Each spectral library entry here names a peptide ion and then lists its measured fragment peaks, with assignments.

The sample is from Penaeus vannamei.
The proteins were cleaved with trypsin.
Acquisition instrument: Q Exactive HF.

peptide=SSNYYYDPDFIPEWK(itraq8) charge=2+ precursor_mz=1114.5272
<peaks>
> 110.072 12
> 136.076 38 "imm(Y)"
> 139.087 10
> 141.093 14
> 143.099 5
> 145.100 7
> 147.110 12
> 149.117 9
> 157.097 6
> 159.091 6 "imm(W)"
> 159.104 5
> 175.120 9
> 201.183 13
> 202.082 6 "int SN"
> 203.184 17
> 205.191 14
> 213.087 14 "int DP"
> 219.194 12
> 221.194 13
> 223.201 12
> 227.103 5 "int PE"
> 250.119 15 "int NY-CO"
> 253.079 18
> 261.120 7 "a3"
> 271.104 7 "b3-H2O"
> 278.114 10 "int NY"
> 289.114 30 "b3"
> 293.113 6
> 299.139 15 "int YY-CO"
> 305.208 11
> 320.123 4
> 323.218 7
> 327.132 11 "int YY"
> 328.114 5 "int DPD"
> 360.155 18 "int PDF"
> 365.145 6 "int SNY"
> 389.145 5
> 407.156 14
> 413.181 6 "int PEW"
> 424.184 21 "a4"
> 434.166 7 "b4-H2O"
> 441.175 8 "int NYY"
> 442.164 5
> 445.245 6
> 451.314 43 "y1"
> 452.178 29 "b4"
> 473.242 5
> 475.181 6 "int DPDF"
> 483.185 6
> 552.210 5
> 559.293 4
> 570.218 18
> 580.202 5
> 587.247 6 "a5"
> 597.226 4 "b5-H2O"
> 598.212 6 "b5-NH3"
> 615.236 8 "b5"
> 637.394 26 "y2"
> 641.291 5
> 643.300 4
> 863.489 100 "y4"
> 976.583 8 "y5"
> 1123.635 5 "y6"
> 1335.722 17 "y8"
</peaks>
Match probability: 0.99